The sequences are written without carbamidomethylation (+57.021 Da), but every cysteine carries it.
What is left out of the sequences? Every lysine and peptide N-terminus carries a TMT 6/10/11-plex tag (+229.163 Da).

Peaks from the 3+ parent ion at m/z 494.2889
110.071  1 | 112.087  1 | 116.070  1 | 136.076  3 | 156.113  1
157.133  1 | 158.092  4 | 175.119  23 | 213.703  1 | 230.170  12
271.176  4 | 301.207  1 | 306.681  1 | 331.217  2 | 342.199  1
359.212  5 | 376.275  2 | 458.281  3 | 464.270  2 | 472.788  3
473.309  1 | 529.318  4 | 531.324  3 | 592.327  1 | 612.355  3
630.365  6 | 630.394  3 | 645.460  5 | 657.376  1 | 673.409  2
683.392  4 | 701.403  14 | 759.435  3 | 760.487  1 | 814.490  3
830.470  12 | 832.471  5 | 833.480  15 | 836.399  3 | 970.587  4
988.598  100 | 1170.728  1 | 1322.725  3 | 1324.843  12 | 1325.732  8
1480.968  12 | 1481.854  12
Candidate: AYQEDLKR (90%)
PTMs: only the fixed ones
Explained intensity: 18%
Protein's organism: Homo sapiens
Fragment assignments: y1+ = 175.119, y3+ = 645.460, y4+ = 760.487, b1+ = 301.207, b2+ = 464.270, b3+ = 592.327, b5+ = 836.399, y1-NH3+ = 158.092, Imm-R-NH3 = 112.087, Imm-Y = 136.076, cleaved tag = 230.170

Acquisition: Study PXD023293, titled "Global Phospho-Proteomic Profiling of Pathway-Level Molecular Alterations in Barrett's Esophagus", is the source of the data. The sample was obtained from Homo sapiens. The sample: material: esophageal biopsy; multiplexed: Barrett's esophagus, paired adjacent normal and non-Barrett's control biopsies. Digestion enzyme: trypsin. Instrument used: Q Exactive HF-X. Note that fragments of known charge are reported as if singly charged.